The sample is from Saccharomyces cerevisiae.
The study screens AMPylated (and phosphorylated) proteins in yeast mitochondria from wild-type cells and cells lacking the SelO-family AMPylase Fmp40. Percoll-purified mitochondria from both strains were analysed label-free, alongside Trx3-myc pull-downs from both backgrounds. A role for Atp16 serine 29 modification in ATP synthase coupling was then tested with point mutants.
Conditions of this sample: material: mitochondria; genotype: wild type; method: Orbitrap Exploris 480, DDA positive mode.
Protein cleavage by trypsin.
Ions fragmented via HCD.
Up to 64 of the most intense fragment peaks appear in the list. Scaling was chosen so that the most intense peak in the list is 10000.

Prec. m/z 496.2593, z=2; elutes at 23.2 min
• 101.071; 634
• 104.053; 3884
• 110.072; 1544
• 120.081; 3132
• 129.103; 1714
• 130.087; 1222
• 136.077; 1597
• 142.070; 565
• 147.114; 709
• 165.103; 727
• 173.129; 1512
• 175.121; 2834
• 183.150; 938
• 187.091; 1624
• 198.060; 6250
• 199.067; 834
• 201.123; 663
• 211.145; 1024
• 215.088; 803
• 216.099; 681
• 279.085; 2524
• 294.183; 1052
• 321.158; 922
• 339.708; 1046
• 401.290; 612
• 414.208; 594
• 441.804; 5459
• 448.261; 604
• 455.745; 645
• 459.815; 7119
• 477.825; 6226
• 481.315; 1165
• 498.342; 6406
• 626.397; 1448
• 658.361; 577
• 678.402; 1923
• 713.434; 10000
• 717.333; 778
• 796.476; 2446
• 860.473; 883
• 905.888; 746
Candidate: MM[+15.9949]SQPLLR
How sure: 90%
Next best: M[+15.9949]MSQPLLR (10%)
Mods: oxidation on M2 | Elemental formula: C41H74N12O12S2 | Error: +5.0 ppm | Explained intensity: 39% | Bond coverage: 6 of 7 | Species: Saccharomyces cerevisiae | Observed mass: 990.504 Da
Peaks accounted for (first sequence): 101.071 = Q immonium | 104.053 = M immonium | 175.121 = y1 | 215.088 = b2-CH4SO | 279.085 = b2 | 401.290 = y3 | 481.315 = y4-NH3 | 498.342 = y4 | 626.397 = y5 | 713.434 = y6 | 796.476 = y7-CH4SO | 860.473 = y7